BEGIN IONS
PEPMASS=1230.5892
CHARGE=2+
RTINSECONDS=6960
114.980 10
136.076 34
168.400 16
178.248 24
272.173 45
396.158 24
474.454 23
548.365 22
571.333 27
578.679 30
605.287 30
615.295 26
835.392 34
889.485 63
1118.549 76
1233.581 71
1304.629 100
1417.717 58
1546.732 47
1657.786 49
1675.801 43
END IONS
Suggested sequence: YSYSATLQEIADNDYNLNIPR, fairly high, 90%
Modified residues: none
Theoretical neutral mass: 2459.1605 Da
Error: +1.4 ppm
Intensity explained: 67%
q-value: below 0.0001
Observed mass: 2459.164 Da
Order taken from the database: Y1-Q8, N13-D14, Y15-I19, P20-R21
Peak labels: {"imm(Y)": 136.076, "y2": 272.173, "b3-H2O": 396.158, "y7": 889.485, "y9": 1118.549, "y10": 1233.581, "y11": 1304.629, "y12": 1417.717, "y13": 1546.732, "y14-NH3": 1657.786}

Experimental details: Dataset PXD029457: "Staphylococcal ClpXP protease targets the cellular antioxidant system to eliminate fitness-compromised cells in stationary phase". Sample source (organism): Staphylococcus aureus. The peptides result from digestion with trypsin. The spectra were recorded on Orbitrap Fusion Lumos.